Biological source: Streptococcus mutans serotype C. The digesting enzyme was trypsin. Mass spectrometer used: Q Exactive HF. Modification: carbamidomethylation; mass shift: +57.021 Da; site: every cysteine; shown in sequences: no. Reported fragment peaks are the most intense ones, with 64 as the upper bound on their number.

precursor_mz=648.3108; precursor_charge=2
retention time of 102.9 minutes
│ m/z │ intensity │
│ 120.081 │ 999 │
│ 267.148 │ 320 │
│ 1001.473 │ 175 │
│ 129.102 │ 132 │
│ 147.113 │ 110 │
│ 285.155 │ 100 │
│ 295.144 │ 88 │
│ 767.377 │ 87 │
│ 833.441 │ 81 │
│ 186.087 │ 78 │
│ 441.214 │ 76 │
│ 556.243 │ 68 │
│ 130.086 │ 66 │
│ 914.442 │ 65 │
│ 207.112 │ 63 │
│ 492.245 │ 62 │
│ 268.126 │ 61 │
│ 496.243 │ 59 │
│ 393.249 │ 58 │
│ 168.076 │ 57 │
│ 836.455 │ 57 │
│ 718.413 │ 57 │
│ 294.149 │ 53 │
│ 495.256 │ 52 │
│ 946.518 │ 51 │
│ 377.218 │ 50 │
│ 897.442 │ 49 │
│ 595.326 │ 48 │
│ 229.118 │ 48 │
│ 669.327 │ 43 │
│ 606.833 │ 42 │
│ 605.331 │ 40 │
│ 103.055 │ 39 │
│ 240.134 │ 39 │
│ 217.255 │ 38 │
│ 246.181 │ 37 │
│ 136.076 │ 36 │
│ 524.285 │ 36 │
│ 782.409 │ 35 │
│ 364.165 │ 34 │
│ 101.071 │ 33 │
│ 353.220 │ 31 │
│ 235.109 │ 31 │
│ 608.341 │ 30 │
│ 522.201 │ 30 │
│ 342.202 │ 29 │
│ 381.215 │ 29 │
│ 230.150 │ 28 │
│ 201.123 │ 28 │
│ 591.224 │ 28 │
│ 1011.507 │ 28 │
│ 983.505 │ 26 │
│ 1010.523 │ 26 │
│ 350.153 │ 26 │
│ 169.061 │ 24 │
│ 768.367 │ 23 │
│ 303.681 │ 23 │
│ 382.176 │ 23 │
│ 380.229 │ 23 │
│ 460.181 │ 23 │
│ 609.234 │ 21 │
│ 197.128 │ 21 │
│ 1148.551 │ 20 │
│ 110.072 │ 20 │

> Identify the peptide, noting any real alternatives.
1) FFSFGDAMFVK	0.99

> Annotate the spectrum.
147.113 (y1) | 246.181 (y2) | 393.249 (y3) | 524.285 (y4) | 595.326 (y5) | 767.377 (y7) | 914.442 (y8) | 1001.473 (y9) | 1148.551 (y10) | 295.144 (b2) | 382.176 (b3) | 129.102 (y1-H2O) | 130.086 (y1-NH3) | 364.165 (b3-H2O) | 267.148 (a2) | 207.112 (int FS-CO) | 235.109 (int FS) | 350.153 (int AMF) | 120.081 (imm. F)
Likely also present: QGVLDLIDFM(ox)K, charge 2, m/z 647.84; its peaks: 186.087 (b2) | 285.155 (b3) | 294.149 (y2) | 441.214 (y3) | 556.243 (y4) | 669.327 (y5) | 782.409 (y6) | 897.442 (y7) | 1010.523 (y8)